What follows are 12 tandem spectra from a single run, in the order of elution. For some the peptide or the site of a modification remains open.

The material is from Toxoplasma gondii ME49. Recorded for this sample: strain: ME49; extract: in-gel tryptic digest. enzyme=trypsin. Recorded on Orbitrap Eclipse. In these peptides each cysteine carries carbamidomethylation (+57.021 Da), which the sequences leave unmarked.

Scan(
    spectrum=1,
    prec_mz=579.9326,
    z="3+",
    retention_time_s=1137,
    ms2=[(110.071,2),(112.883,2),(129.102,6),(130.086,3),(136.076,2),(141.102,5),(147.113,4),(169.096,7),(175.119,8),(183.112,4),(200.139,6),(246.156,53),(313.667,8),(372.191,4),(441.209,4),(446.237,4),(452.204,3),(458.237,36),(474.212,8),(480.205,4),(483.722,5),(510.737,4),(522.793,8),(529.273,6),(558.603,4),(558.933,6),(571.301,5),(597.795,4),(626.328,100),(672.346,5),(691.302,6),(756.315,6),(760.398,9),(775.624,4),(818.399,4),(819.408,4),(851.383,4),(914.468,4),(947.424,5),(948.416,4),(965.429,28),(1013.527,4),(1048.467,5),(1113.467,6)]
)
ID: GPMGHVGGGTGGM[+15.9949]PAPDAR
Certainty: probable
Monoisotopic mass: 1736.7723 Da
Intensity explained: 71%
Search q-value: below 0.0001
Order not shown by the fragments: G1-H5, V6-T10, P16-D17
Peak assignments:
mz,ion
175.119,y1
246.156,y2
458.237,y4
529.273,y5
626.328,y6
313.667,y6++
480.205,b5
851.383,b10
965.429,b12
441.209,y4-NH3
947.424,b12-H2O
474.212,b12-H2O++
1048.467,b13-CH4SO
558.603,precursor-CH4SO+++
141.102,internal-PA-CO
169.096,internal-PA
110.071,imm H
558.933,precursor-CH4SO+++ M+1

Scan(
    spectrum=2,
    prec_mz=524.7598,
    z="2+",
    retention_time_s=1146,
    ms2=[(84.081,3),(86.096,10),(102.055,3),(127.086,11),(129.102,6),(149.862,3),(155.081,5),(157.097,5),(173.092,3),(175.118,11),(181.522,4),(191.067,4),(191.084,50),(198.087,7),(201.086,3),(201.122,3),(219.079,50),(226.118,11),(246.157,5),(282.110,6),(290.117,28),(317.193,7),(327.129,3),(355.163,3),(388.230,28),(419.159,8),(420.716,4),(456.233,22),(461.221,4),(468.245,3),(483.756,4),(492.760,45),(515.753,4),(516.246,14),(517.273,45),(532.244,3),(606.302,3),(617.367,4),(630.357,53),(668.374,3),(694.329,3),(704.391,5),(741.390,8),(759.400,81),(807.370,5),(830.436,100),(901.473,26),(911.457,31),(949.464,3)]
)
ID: M[+15.9949]AAELEAAAR
Certainty: secure
Monoisotopic mass: 1047.5019 Da
Intensity explained: 81%
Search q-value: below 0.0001
Order not shown by the fragments: none
Peak assignments:
mz,ion
175.118,y1
246.157,y2
317.193,y3
388.230,y4
517.273,y5
630.357,y6
759.400,y7
830.436,y8
901.473,y9
219.079,b2
290.117,b3
419.159,b4
532.244,b5
741.390,y7-H2O
155.081,b2-CH4SO
226.118,b3-CH4SO
355.163,b4-CH4SO
468.245,b5-CH4SO
191.084,a2
492.760,precursor-CH4SO++
515.753,precursor-H2O++
516.246,precursor-NH3++
173.092,internal-AE-CO
201.086,internal-AE
86.096,imm L/I
102.055,imm E

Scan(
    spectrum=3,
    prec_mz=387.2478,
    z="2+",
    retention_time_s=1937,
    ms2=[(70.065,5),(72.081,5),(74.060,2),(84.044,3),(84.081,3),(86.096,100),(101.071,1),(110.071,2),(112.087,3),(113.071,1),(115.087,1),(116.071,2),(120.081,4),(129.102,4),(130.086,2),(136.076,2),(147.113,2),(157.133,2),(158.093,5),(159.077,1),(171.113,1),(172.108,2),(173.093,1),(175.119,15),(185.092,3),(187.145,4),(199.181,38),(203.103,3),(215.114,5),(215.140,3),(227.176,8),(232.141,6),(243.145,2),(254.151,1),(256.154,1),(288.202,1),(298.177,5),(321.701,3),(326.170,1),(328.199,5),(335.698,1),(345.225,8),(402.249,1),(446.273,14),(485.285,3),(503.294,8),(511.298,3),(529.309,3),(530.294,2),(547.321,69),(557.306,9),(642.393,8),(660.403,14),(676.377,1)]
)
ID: LLTTIGR
Certainty: secure
Monoisotopic mass: 772.4807 Da
Intensity explained: 80%
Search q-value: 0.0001
Order not shown by the fragments: none
Peak assignments:
mz,ion
175.119,y1
232.141,y2
345.225,y3
446.273,y4
547.321,y5
660.403,y6
227.176,b2
158.093,y1-NH3
215.114,y2-NH3
328.199,y3-NH3
529.309,y5-H2O
530.294,y5-NH3
642.393,y6-H2O
321.701,y6-H2O++
199.181,a2
171.113,internal-IG
185.092,internal-TT-H2O
187.145,internal-LT-CO
203.103,internal-TT
215.140,internal-LT
74.060,imm T
86.096,imm L/I
112.087,imm R-NH3

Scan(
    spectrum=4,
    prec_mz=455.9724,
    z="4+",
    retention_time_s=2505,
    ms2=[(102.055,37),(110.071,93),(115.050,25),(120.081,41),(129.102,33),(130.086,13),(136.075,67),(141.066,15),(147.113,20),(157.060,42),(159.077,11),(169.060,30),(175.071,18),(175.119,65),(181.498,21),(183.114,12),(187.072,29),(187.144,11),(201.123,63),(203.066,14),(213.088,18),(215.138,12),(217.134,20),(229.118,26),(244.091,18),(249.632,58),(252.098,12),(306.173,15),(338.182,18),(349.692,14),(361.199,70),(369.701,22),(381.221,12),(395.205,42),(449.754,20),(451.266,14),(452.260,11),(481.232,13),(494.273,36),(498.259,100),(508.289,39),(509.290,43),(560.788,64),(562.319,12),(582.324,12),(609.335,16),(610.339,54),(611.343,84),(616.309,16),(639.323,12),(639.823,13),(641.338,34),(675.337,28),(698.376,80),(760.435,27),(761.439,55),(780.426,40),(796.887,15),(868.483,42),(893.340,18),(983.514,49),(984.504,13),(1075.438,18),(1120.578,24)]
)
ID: VEGGETQHDGLSIHWR
Certainty: secure
Monoisotopic mass: 1819.8602 Da
Intensity explained: 55%
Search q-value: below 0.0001
Order not shown by the fragments: V1-E2, G3-E5, T6-Q7, G10-L11
Peak assignments:
mz,ion
175.119,y1
361.199,y2
498.259,y3
249.632,y3++
611.343,y4
306.173,y4++
698.376,y5
349.692,y5++
868.483,y7
983.514,y8
1120.578,y9
560.788,y9++
675.337,y11++
796.887,y14++
229.118,b2
481.232,y3-NH3
616.309,y10-NH3++
201.123,a2
115.050,internal-GG
159.077,internal-EG-CO
169.060,internal-EG-H2O
187.072,internal-EG
244.091,internal-EGG
338.182,internal-SIH
451.266,internal-LSIH
102.055,imm E
110.071,imm H

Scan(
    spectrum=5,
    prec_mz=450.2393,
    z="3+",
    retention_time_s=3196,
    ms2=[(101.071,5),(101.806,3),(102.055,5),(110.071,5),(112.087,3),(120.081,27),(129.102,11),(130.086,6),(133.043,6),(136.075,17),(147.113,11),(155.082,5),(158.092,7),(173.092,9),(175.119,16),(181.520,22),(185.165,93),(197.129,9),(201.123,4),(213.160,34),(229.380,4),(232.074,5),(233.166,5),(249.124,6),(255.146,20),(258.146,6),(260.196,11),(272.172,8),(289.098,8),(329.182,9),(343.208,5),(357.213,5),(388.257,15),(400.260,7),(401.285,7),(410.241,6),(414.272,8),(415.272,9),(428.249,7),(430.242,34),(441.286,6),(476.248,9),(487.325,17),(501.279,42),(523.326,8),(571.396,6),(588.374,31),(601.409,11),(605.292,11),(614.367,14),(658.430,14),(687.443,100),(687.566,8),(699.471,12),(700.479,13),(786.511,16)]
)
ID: VLYACQLASAPR
Certainty: secure
Monoisotopic mass: 1347.6969 Da
Intensity explained: 38%
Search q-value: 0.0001
Order not shown by the fragments: V1-L2, Y3-Q6
Peak assignments:
mz,ion
175.119,y1
272.172,y2
343.208,y3
430.242,y4
501.279,y5
614.367,y6
213.160,b2
158.092,y1-NH3
255.146,y2-NH3
185.165,a2
101.071,imm Q
112.087,imm R-NH3
133.043,imm C(cam)
136.075,imm Y
Probably co-isolated: IVVTVGALK, charge 2, m/z 450.30; its peaks: y1 147.113, y2 260.196, y4 388.257, y5 487.325, y6 588.374, y7 687.443, y8 786.511

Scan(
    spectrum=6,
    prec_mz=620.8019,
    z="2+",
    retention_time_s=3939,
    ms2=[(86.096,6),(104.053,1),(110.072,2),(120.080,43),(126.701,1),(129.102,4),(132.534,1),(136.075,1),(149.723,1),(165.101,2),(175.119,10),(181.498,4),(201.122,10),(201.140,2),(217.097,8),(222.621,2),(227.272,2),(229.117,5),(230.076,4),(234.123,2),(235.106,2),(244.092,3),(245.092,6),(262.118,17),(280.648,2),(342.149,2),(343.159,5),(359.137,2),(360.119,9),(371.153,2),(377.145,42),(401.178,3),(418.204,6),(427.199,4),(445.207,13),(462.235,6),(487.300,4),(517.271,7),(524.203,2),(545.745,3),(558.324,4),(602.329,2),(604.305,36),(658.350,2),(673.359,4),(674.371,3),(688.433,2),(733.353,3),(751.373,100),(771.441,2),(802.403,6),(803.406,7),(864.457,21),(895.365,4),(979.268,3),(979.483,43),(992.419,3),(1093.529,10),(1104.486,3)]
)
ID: FNDIFSVNER
Certainty: secure
Monoisotopic mass: 1239.5884 Da
Intensity explained: 78%
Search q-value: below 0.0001
Order not shown by the fragments: N8-E9
Peak assignments:
mz,ion
175.119,y1
418.204,y3
517.271,y4
604.305,y5
751.373,y6
864.457,y7
979.483,y8
1093.529,y9
262.118,b2
377.145,b3
401.178,y3-NH3
245.092,b2-NH3
359.137,b3-H2O
360.119,b3-NH3
234.123,a2
201.122,internal-DI-CO
217.097,internal-FS-H2O
229.117,internal-DI
230.076,internal-ND
235.106,internal-FS
244.092,internal-NE
343.159,internal-NDI
86.096,imm L/I
120.080,imm F

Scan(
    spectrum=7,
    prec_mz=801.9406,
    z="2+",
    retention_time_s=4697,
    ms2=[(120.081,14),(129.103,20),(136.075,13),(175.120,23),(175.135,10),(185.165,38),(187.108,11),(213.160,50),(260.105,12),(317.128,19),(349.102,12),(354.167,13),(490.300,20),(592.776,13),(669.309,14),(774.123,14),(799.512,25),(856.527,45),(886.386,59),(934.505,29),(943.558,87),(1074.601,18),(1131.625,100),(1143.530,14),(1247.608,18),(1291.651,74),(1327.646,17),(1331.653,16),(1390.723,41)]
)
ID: IVVCGMSGPIVTTIR
Certainty: secure
Monoisotopic mass: 1601.8633 Da
Intensity explained: 67%
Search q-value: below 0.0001
Order not shown by the fragments: I1-V2, P9-V11, T12-I14
Peak assignments:
mz,ion
175.120,y1
490.300,y4
799.512,y7
856.527,y8
943.558,y9
1074.601,y10
1131.625,y11
1291.651,y12
1390.723,y13
213.160,b2
185.165,a2
260.105,internal-VC
317.128,internal-VCG
349.102,internal-CGM

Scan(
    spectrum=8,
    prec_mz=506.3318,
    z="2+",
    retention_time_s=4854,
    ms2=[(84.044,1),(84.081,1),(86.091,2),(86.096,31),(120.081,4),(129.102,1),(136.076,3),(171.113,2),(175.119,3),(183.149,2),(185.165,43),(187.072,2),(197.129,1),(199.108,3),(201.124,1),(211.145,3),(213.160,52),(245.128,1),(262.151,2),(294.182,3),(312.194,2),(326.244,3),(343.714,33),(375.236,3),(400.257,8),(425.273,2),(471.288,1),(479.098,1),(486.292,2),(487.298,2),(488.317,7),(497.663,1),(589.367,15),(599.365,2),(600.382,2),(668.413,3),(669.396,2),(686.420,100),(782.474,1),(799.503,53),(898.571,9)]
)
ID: IVLPTLLSR
Certainty: secure
Monoisotopic mass: 1010.6488 Da
Intensity explained: 94%
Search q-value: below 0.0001
Order not shown by the fragments: none
Peak assignments:
mz,ion
175.119,y1
262.151,y2
375.236,y3
488.317,y4
589.367,y5
686.420,y6
343.714,y6++
799.503,y7
400.257,y7++
898.571,y8
213.160,b2
326.244,b3
471.288,y4-NH3
668.413,y6-H2O
669.396,y6-NH3
782.474,y7-NH3
185.165,a2
171.113,internal-PT-CO
183.149,internal-LP-CO
199.108,internal-PT
201.124,internal-LS
211.145,internal-LP
294.182,internal-LPT-H2O
312.194,internal-LPT
425.273,internal-LPTL
86.096,imm L/I

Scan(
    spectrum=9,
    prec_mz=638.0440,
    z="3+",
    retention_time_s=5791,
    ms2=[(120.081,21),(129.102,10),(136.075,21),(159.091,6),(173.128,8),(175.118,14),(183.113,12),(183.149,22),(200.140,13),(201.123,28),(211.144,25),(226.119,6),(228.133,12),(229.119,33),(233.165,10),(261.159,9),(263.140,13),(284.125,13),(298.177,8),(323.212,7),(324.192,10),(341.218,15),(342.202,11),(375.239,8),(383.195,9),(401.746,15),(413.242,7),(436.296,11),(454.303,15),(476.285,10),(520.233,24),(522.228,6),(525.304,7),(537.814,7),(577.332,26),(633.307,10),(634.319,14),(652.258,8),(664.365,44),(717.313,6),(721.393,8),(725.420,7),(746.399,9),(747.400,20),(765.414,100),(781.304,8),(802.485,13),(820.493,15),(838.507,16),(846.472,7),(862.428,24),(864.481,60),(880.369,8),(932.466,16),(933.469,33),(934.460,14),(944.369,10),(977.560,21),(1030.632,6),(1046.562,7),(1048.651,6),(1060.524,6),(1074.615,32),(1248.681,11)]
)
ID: QVLLPLSSPLVTSTTSLR
Certainty: secure
Monoisotopic mass: 1911.1041 Da
Intensity explained: 59%
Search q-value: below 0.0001
Order not shown by the fragments: Q1-V2, P5-L6, S16-L17
Peak assignments:
mz,ion
175.118,y1
375.239,y3
476.285,y4
577.332,y5
664.365,y6
765.414,y7
864.481,y8
977.560,y9
1074.615,y10
537.814,y10++
1248.681,y12
228.133,b2
341.218,b3
454.303,b4
838.507,b8
1048.651,b10
747.400,y7-H2O
846.472,y8-H2O
721.393,y14-NH3++
323.212,b3-H2O
324.192,b3-NH3
436.296,b4-H2O
820.493,b8-H2O
1030.632,b10-H2O
200.140,a2
173.128,internal-LS-CO
183.113,internal-LS-H2O
183.149,internal-LP-CO
201.123,internal-LS
211.144,internal-LP
298.177,internal-PLS

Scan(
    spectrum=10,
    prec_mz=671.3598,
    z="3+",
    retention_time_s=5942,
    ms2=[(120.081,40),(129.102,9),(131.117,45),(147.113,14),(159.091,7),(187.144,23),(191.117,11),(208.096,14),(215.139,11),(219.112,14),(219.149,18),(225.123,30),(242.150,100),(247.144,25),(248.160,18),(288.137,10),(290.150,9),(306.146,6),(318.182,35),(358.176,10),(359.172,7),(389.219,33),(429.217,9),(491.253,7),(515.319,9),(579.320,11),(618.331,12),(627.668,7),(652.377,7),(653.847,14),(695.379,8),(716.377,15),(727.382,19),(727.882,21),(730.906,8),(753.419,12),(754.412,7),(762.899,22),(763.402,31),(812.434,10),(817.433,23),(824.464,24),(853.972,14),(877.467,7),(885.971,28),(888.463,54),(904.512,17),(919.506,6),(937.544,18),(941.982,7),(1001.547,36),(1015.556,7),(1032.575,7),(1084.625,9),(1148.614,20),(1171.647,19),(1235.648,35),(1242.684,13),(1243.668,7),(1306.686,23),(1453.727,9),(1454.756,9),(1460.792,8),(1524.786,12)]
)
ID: LQFVAFASFIATHM[+15.9949]AITK
Certainty: secure
Monoisotopic mass: 2011.0601 Da
Intensity explained: 82%
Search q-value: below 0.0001
Order not shown by the fragments: L1-Q2, M14-I16
Peak assignments:
mz,ion
147.113,y1
248.160,y2
579.320,y5
716.377,y6
817.433,y7
888.463,y8
1001.547,y9
1148.614,y10
1235.648,y11
618.331,y11++
1306.686,y12
653.847,y12++
727.382,y13++
1524.786,y14
762.899,y14++
812.434,y15++
885.971,y16++
242.150,b2
389.219,b3
129.102,y1-H2O
515.319,y5-CH4SO
652.377,y6-CH4SO
824.464,y8-CH4SO
937.544,y9-CH4SO
1084.625,y10-CH4SO
1171.647,y11-CH4SO
1242.684,y12-CH4SO
695.379,y13-CH4SO++
1460.792,y14-CH4SO
853.972,y16-CH4SO++
225.123,b2-NH3
187.144,internal-IT-CO
191.117,internal-AF-CO
215.139,internal-IT
219.112,internal-AF
219.149,internal-FV-CO
247.144,internal-FV
288.137,internal-FAS-H2O
290.150,internal-AFA
306.146,internal-FAS
318.182,internal-FVA
120.081,imm F
727.882,y13++ M+1
763.402,y14++ M+1

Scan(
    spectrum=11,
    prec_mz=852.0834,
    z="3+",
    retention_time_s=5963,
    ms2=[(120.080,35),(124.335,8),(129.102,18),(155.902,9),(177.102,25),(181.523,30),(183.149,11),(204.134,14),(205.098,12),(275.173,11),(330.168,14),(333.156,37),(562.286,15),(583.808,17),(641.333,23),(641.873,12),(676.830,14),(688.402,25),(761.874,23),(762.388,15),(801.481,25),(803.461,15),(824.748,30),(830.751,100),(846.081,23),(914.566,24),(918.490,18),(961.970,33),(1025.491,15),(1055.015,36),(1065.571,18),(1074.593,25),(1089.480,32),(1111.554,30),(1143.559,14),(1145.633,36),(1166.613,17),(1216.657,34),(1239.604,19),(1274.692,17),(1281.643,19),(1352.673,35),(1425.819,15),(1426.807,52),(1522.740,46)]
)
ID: KSMM[+15.9949]IM[+15.9949]TSFIADTFDKIASEAGK
Certainty: outside chance
Close rivals: KSM[+15.9949]MIM[+15.9949]TSFIADTFDKIASEAGK - outside chance; KSM[+15.9949]M[+15.9949]IMTSFIADTFDKIASEAGK - outside chance
Too few site-determining ions to place the modification firmly.
Peak assignments for the first candidate:
mz,ion
204.134,y2
275.173,y3
562.286,y6
803.461,y8
918.490,y9
1065.571,y10
1166.613,y11
583.808,y11++
1281.643,y12
1352.673,y13
676.830,y13++
1089.480,b9
129.102,y1-H2O
830.751,precursor-CH4SO+++
846.081,precursor-H2O+++
120.080,imm F

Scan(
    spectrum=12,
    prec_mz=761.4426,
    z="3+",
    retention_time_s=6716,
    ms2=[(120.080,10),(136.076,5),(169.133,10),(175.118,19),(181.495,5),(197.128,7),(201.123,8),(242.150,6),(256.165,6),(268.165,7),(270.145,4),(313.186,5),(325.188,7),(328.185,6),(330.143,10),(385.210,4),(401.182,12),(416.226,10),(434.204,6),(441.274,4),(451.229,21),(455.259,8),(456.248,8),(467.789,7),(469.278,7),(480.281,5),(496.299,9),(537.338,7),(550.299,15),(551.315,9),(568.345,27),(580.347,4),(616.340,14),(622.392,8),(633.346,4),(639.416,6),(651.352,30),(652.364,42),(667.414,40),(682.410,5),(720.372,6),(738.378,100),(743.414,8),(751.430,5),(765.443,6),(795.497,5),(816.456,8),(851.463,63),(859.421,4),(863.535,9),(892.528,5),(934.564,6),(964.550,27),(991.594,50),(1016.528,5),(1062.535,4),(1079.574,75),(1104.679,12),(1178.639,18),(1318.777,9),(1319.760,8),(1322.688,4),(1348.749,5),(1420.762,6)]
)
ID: VGVAQIVPVAGLVDLISTVFER
Certainty: secure
Monoisotopic mass: 2281.3046 Da
Intensity explained: 74%
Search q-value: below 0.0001
Order not shown by the fragments: V1-V3, A4-Q5, P8-V9, F20-E21
Peak assignments:
mz,ion
175.118,y1
451.229,y3
550.299,y4
651.352,y5
738.378,y6
851.463,y7
964.550,y8
1079.574,y9
1178.639,y10
1348.749,y12
256.165,b3
455.259,b5
568.345,b6
667.414,b7
863.535,b9
934.564,b10
991.594,b11
1104.679,b12
1318.777,b14
434.204,y3-NH3
720.372,y6-H2O
551.315,b6-NH3
639.416,a7
169.133,internal-VP-CO
197.128,internal-VP
201.123,internal-IS
242.150,internal-QI
268.165,internal-PVA
313.186,internal-AQI
325.188,internal-PVAG
328.185,internal-LVD
385.210,internal-GLVD
441.274,internal-LVDL
537.338,internal-PVAGLV
120.080,imm F